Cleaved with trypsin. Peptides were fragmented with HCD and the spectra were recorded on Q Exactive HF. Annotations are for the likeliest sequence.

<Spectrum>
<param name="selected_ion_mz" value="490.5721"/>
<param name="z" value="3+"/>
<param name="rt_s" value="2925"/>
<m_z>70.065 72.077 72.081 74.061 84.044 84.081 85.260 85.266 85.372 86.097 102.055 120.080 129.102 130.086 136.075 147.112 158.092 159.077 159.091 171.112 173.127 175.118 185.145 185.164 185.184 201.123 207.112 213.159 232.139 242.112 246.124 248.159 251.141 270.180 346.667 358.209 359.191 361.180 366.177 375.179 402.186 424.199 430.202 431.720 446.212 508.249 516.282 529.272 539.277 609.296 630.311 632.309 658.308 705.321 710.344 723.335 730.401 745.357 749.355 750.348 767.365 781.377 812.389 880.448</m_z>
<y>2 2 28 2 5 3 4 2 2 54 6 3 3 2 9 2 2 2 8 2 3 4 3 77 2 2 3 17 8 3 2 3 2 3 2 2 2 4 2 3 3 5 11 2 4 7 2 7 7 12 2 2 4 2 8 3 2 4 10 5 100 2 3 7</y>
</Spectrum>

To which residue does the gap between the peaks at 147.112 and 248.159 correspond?
The residue mass of threonine (T) is 101.048, which matches the gap of 101.047.

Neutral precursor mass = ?
The calculation (m/z − 1.00728) × 3 returns 1468.694 Da.

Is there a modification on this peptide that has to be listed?
No.

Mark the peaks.
147.11 y1 | 74.06 y1^2 | 248.16 y2 | 539.28 y4 | 812.39 y6 | 158.09 b3^2 | 430.20 b4 | 529.27 b5 | 658.31 b6 | 745.36 b7 | 129.10 y1-H2O | 130.09 y1-NH3 | 358.21 y3-H2O | 359.19 y3-NH3 | 72.08 imm V | 84.04 imm E-H2O | 84.08 imm K-NH3 | 102.06 imm E | 136.08 imm Y | 159.09 imm W

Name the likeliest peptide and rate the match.
SRADVESWYQTK [99%]

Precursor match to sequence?
Theory gives m/z 490.5722; the error is then -0.1 ppm.

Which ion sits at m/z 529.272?
Identity of m/z 529.272: b5 - the first 5 residues (SRADV), charge 1+.